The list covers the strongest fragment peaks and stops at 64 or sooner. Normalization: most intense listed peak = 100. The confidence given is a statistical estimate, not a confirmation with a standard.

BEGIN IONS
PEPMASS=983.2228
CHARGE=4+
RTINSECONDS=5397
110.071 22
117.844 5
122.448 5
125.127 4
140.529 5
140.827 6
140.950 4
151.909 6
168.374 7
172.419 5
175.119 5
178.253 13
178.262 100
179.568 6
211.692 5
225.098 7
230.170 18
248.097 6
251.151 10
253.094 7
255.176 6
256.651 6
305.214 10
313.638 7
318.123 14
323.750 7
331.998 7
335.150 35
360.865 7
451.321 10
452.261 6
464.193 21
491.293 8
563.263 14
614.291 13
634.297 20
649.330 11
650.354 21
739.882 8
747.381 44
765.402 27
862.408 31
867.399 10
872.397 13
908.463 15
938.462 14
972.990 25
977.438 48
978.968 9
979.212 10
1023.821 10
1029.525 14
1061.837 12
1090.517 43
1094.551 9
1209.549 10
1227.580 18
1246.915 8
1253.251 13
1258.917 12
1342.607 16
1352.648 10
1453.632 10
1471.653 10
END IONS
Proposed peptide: [TMTpro]-WC[Carbamidomethyl]SEK[TMTpro]TETGQELEC[Carbamidomethyl]LQDHLDDLAVEC[Carbamidomethyl]R - high
Mods: a TMTpro tag on the N-terminus, carbamidomethylation on C2, a TMTpro tag on K5, carbamidomethylation on C14 and carbamidomethylation on C26; Molecular formula: C152[13C]14H263N41[15N]4O58S3; Theoretical neutral mass: 3928.8527 Da; Share of listed intensity explained: 60%; Backbone bonds with an ion: 19 of 26; Protein: Golgi apparatus protein 1 (Glg1, Q61543); Protein positions: 642-668; Protein's organism: Mus musculus; Stretches of unproven order: C2-E4, T6-E7, T8-Q10, C14-Q16
Interpreted peaks: 110.071 [imm. H], 175.119 [y1], 225.098 [internal-DH-CO], 251.151 [internal-HL], 253.094 [internal-DH], 305.214 [whole tag], 318.123 [y2-NH3], 335.150 [y2], 464.193 [y3], 491.293 [b1], 563.263 [y4], 614.291 [y10++], 634.297 [y5], 650.354 [b5++], 747.381 [y6], 765.402 [b7++], 862.408 [y7], 867.399 [b4], 872.397 [y14++], 908.463 [b10++], 972.990 [b11++], 977.438 [y8], 978.968 [precursor-NH3++++], 979.212 [precursor-NH3++++ iso1], 1029.525 [b12++], 1061.837 [b21+++], 1090.517 [y9], 1227.580 [y10], 1342.607 [y11], 1453.632 [y12-NH3]

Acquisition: The sample was prepared from Mus musculus. Digestion was done with trypsin. How were the spectra acquired? On Orbitrap Fusion Lumos, using HCD.